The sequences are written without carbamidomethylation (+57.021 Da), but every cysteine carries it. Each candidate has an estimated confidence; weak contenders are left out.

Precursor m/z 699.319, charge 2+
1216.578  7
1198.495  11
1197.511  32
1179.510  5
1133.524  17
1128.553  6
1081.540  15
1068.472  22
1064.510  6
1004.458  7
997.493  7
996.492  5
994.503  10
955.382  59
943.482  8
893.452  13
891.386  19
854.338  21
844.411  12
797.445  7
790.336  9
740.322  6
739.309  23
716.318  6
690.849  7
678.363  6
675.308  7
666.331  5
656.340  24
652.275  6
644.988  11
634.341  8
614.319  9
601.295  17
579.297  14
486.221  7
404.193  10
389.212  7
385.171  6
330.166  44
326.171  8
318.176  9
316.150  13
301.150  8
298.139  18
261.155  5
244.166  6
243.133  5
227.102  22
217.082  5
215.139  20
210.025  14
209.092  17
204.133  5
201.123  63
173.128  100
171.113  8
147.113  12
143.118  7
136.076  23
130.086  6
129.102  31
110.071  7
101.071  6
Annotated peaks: 129.102 -> y(1)-H2O, 130.086 -> y(1)-NH3, 147.113 -> y(1), 173.128 -> a(2), 201.123 -> b(2), 215.139 -> int IT, 217.082 -> int TD, 243.133 -> int EI, 244.166 -> y(2), 330.166 -> b(3), 404.193 -> y(3), 652.275 -> y(5), 675.308 -> y(6)-CH4SO, 739.309 -> y(6), 790.336 -> y(7)-CH4SO, 854.338 -> y(7), 891.386 -> y(8)-CH4SO, 955.382 -> y(8), 1068.472 -> y(9), 1179.510 -> y(10)-H2O, 1197.511 -> y(10)
Possible identities:
- TVEITDSTM(+15.99)CPK (confident, 99%)
PTMs: oxidation on M9
Formula: C56H96N14O23S2
Matched intensity: 54%
Cleavages seen: 9 of 11
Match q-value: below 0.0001
From protein: FERM and PDZ domain-containing protein 4 (FRMPD4, Q14CM0)
Protein positions: 579-590
Species: Homo sapiens
Residues the ladder does not order: T1-V2, T8-M9

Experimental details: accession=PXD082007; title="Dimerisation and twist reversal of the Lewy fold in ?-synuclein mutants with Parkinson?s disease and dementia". The sample is from Homo sapiens. Sample conditions: material: brain; extract: sarkosyl-insoluble fraction; clinical group: Parkinson's disease; method: label-free LC-MS/MS, Q Exactive Plus. The protease here was trypsin. Fragmented using HCD.